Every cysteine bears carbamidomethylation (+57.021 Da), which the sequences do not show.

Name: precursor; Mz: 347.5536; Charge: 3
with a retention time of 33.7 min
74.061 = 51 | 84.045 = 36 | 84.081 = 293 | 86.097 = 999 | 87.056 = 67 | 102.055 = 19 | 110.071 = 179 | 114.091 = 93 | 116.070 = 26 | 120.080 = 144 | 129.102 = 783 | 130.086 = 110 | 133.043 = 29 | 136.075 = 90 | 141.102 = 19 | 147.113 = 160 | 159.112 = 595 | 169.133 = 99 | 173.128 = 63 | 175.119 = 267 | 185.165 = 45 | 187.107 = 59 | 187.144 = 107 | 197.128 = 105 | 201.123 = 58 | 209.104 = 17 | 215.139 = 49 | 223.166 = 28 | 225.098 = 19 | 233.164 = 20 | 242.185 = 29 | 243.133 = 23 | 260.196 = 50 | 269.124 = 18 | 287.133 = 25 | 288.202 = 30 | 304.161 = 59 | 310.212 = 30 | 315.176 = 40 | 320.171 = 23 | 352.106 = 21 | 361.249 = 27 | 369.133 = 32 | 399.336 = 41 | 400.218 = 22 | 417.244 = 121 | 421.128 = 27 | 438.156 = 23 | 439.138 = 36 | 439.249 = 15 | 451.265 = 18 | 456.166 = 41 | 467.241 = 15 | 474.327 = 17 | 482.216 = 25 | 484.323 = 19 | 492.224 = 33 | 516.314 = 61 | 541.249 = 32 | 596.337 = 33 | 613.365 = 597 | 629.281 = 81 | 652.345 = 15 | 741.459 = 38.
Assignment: SVIKPVIER (99%)
Elemental formula: C47H85N13O13 | Precursor mass error: -0.0 ppm | Explained intensity: 56% | Backbone bonds with an ion: 7 of 8 | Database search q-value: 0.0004 | Protein: Phosphatidylinositol-4,5-bisphosphate 4-phosphatase (A0A3Q0KD87) | Protein positions: 17-25 | Taxon: Schistosoma mansoni | Measured neutral mass: 1039.639 Da
Ions assigned: 84.045 = imm(E-18), 84.081 = imm(K-17), 86.097 = imm(L/I), 102.055 = imm(E), 159.112 = a2, 169.133 = int. PV-28, 175.119 = y1, 187.107 = b2, 197.128 = int. PV, 215.139 = int. IE-28, 242.185 = int. IK, 243.133 = int. IE, 287.133 = y2-17, 304.161 = y2, 310.212 = int. PVI, 400.218 = y3-17, 417.244 = y3, 516.314 = y4, 596.337 = y5-17, 613.365 = y5, 741.459 = y6

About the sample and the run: Source species: Schistosoma mansoni. The sample: material: male posterior third (back end); time: adult, 45 days after mouse infection; sex: male. enzyme=trypsin.